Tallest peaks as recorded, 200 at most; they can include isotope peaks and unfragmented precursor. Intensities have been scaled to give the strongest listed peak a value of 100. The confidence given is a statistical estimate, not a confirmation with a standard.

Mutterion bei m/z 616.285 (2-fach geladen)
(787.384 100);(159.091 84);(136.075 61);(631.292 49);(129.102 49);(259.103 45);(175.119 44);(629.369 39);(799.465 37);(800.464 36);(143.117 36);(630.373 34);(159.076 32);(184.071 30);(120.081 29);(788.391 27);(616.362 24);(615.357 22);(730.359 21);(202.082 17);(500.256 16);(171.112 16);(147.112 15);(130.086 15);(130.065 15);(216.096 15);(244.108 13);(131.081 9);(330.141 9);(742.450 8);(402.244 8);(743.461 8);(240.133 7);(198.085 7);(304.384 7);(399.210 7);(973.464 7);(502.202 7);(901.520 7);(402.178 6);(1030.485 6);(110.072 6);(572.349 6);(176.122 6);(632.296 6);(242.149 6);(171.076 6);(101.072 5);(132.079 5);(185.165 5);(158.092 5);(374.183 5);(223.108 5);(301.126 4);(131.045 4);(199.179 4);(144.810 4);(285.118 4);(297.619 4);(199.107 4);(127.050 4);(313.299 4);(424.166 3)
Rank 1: [Carbamyl]-SAGWGVMTSHR
Chance of being right: 90%
Cleavages seen: 9 of 10 | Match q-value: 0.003
Fragment assignments: 787.384 -> y7 | 159.091 -> immonium W | 631.292 -> y5 | 259.103 -> b3 | 175.119 -> y1 | 184.071 -> b2-H2O | 788.391 -> y7 iso1 | 730.359 -> y6 | 202.082 -> b2 | 500.256 -> y4 | 244.108 -> internal GW | 399.210 -> y3 | 973.464 -> y8 | 502.202 -> b5 | 1030.485 -> y9 | 110.072 -> immonium H | 176.122 -> y1 iso1 | 632.296 -> y5 iso1 | 158.092 -> y1-NH3 | 301.126 -> internal GWG | 131.045 -> b1

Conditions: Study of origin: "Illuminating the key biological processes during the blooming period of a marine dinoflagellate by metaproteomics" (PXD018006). Sample origin: Prorocentrum donghaiense. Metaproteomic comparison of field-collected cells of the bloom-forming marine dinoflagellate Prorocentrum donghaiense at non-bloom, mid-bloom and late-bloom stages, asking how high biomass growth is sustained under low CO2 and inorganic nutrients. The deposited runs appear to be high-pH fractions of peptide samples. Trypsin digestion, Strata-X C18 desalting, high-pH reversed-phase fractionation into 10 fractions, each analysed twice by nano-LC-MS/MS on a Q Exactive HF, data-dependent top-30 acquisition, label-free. Recorded for this sample: material: cells (field phytoplankton); setting: coastal sea, dinoflagellate bloom area; extract: tryptic peptides, high-pH reversed-phase fraction. Enzyme: trypsin. Tandem mass spectra were obtained on Q Exactive HF by means of HCD fragmentation.